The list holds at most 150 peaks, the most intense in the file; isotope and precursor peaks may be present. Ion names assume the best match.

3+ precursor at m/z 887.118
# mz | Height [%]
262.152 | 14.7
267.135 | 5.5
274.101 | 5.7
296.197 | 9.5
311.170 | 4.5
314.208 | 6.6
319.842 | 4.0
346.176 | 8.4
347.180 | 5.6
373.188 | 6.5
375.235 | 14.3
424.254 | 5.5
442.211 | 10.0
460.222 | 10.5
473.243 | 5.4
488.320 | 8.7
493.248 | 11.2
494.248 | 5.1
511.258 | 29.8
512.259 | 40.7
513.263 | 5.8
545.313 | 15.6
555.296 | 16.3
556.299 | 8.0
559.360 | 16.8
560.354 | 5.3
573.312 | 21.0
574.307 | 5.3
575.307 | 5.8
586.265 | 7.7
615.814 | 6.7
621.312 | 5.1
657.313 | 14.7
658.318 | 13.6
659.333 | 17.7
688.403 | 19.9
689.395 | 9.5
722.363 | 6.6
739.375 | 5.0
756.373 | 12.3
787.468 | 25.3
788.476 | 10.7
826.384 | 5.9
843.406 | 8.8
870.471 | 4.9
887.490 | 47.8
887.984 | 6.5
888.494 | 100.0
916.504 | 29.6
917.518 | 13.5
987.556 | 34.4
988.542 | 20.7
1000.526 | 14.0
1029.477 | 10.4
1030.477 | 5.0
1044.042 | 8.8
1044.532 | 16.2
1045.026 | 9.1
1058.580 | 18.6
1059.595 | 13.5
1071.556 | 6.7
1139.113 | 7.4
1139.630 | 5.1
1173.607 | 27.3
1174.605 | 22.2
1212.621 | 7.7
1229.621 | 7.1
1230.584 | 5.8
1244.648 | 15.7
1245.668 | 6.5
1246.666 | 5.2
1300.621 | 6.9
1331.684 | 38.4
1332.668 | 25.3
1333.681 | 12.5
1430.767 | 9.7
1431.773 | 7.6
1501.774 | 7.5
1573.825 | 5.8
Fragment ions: 262.152: y2, 375.235: y3, 488.320: y4, 559.360: y5, 688.403: y6, 787.468: y7, 916.504: y8, 987.556: y9, 1058.580: y10, 1173.607: y11, 1244.648: y12, 1331.684: y13, 1430.767: y14, 1501.774: y15, 1044.042: y22^2+, 373.188: b3, 460.222: b4, 573.312: b5, 1229.621: b13, 442.211: b4-H2O, 555.296: b5-H2O, 545.313: a5, 296.197: int(LLS-H2O), 314.208: int(LLS), 556.299: b5-H2O M+1, 788.476: y7 M+1, 1174.605: y11 M+1, 1431.773: y14 M+1
Rank 1: LMQSLPAGGTMAAVSADAAEVEALLSR, probability 0.99
Mods: none
Elemental formula: C112H191N31O39S2
Matched intensity: 41%
Cleavages seen: 17 of 26
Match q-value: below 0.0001
Protein match: Polyketide synthase (MXAN_4292, Q1D4F6)
Position in protein: 685-711
Protein's organism: Myxococcus xanthus
Residues the ladder does not order: L1-Q3, P6-A12, S26-R27

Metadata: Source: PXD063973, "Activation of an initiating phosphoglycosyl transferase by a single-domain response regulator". The specimen is from Myxococcus xanthus DK 1622. Sample details: strain: DK1622 background; material: cells. Digest: trypsin. Acquisition details: instrument Orbitrap Exploris 480, fragmentation HCD.